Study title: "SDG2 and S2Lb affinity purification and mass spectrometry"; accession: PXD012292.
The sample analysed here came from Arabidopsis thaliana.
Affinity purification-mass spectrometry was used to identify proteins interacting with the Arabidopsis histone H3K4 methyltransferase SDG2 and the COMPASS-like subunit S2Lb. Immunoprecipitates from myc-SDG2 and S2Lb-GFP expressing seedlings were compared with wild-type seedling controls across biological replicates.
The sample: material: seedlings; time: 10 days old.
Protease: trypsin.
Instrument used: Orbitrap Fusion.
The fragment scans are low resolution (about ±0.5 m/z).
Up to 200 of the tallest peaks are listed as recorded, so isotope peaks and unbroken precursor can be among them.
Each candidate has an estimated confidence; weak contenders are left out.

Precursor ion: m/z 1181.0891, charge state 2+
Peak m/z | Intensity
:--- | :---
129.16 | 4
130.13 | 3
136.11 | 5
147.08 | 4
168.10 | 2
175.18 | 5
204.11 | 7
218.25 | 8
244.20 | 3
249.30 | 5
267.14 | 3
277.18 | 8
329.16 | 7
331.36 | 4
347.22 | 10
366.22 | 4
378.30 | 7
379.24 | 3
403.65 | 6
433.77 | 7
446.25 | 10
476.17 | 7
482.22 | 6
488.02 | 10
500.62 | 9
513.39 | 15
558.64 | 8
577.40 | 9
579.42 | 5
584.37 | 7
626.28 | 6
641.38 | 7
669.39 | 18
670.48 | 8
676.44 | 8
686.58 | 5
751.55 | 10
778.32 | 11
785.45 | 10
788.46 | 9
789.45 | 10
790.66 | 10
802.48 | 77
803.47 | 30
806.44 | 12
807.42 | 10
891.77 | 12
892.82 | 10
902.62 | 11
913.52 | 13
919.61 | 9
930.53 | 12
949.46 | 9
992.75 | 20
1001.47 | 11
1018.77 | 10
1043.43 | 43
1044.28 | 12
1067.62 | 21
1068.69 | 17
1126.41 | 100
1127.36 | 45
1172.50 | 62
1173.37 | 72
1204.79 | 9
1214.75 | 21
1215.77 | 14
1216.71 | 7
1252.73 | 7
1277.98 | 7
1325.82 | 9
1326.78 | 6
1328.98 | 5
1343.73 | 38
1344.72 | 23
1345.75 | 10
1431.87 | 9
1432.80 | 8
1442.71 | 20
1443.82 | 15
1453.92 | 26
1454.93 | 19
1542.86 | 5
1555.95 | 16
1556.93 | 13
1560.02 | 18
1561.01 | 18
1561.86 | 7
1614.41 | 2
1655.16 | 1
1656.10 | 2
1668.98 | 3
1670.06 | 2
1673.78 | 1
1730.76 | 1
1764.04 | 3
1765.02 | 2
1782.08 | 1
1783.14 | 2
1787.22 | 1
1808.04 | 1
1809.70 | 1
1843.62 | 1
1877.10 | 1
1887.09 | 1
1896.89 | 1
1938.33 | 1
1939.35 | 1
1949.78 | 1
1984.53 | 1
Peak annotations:
- y1-H2O, 129.16
- y1, 147.08
- y2, 218.25
- a2, 249.30
- b2, 277.18
- y3-H2O, 329.16
- y3, 347.22
- b3, 378.30
- y4, 476.17
- y5, 577.40
- b5, 579.42
- b6-NH3, 676.44
- a7 or y13++, 778.32
- y7-NH3, 785.45
- b7-H2O, 788.46
- b7-NH3, 789.45
- y7, 802.48
- y7 isotope, 803.47
- b7, 806.44
- b8-NH3, 902.62
- y8-NH3, 913.52
- b8, 919.61
- y8, 930.53
- y16++, 949.46
- y17++, 992.75
- b9-NH3, 1001.47
- b9, 1018.77
- y18++, 1043.43
- y9, 1067.62
- y9 isotope, 1068.69
- prec-H2O++, 1172.50
- y10, 1214.75
- y10 isotope, 1215.77
- y11, 1343.73
- y11 isotope, 1344.72
- b12, 1431.87
- b12 isotope, 1432.80
- y12, 1442.71
- y12 isotope, 1443.82
- b13-NH3, 1542.86
- y13, 1555.95
- y13 isotope, 1556.93
- b13, 1560.02
- b13 isotope, 1561.01
- y14, 1668.98
- y14 isotope, 1670.06
- y15, 1783.14
Best match: YLTSNNLLVEFHQPQTEEAK (99%)
Formula: C105H161N27O35
Calculated monoisotopic mass: 2360.1648 Da
Error: -0.5 ppm
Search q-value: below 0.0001
Neutral mass: 2360.164 Da